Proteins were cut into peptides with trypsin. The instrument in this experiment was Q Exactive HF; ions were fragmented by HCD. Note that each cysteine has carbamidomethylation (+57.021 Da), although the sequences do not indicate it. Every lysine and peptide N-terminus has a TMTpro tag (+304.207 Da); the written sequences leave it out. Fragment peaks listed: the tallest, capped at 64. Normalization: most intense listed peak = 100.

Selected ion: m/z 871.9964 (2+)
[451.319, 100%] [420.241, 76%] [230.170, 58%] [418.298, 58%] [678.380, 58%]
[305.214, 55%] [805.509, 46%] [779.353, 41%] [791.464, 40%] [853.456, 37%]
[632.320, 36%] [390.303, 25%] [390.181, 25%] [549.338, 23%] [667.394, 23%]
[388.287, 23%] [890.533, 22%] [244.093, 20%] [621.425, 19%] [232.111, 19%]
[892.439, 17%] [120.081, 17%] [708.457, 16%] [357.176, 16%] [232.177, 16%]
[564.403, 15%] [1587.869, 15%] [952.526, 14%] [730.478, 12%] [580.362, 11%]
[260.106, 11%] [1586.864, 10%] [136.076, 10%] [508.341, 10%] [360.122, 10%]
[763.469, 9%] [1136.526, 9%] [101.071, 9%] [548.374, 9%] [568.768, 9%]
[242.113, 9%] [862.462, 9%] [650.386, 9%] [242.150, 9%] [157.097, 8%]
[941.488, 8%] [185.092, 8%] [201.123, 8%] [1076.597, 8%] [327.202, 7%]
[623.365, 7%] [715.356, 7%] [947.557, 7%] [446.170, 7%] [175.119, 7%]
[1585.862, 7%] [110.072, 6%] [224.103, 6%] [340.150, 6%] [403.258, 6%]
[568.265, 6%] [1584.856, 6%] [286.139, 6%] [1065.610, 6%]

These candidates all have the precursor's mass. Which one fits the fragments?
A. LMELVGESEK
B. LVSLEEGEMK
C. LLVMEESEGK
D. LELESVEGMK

Choice A (LMELVGESEK).

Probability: 99%
What each peak is: 451.32 y1, 418.30 b1, 678.38 b3, 305.21 cleaved tag, 791.46 b4, 853.46 y5, 390.30 a1, 549.34 b2, 667.39 y3, 890.53 b5, 952.53 y6, 580.36 y2, 763.47 a4, 650.39 a3, 1076.60 b7, 947.56 b6, 286.14 int(VGE), 1065.61 y7